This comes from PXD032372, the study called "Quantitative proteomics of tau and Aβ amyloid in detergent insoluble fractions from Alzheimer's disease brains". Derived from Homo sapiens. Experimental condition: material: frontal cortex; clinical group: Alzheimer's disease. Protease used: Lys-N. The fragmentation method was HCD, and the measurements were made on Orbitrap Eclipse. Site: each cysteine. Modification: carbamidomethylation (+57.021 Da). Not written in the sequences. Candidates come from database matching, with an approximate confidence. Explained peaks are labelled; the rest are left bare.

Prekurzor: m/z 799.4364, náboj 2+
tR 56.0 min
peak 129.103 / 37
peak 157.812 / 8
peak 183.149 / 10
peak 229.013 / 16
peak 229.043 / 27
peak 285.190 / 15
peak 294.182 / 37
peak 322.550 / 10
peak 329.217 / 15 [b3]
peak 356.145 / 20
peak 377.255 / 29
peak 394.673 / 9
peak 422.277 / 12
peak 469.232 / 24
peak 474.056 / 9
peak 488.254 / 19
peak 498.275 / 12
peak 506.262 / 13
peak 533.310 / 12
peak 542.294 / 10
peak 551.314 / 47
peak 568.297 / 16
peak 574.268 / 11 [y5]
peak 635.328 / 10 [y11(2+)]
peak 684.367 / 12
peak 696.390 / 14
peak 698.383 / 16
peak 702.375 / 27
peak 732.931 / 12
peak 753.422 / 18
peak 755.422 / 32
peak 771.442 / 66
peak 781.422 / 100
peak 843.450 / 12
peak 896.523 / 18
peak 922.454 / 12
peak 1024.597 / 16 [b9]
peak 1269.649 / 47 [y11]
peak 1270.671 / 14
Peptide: KTVPEELVKPEELS
Chance of being right: 0.90
PTMs: none | Mass error: -1.8 ppm | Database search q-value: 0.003 | Source protein: Pre-mRNA-processing factor 19 (PRPF19, Q9UMS4) | Position in protein: 192-205 | Species: Homo sapiens | Observed mass: 1596.858 Da | Order not fixed by the main ion series: K1-V3, P4-K9, P10-S14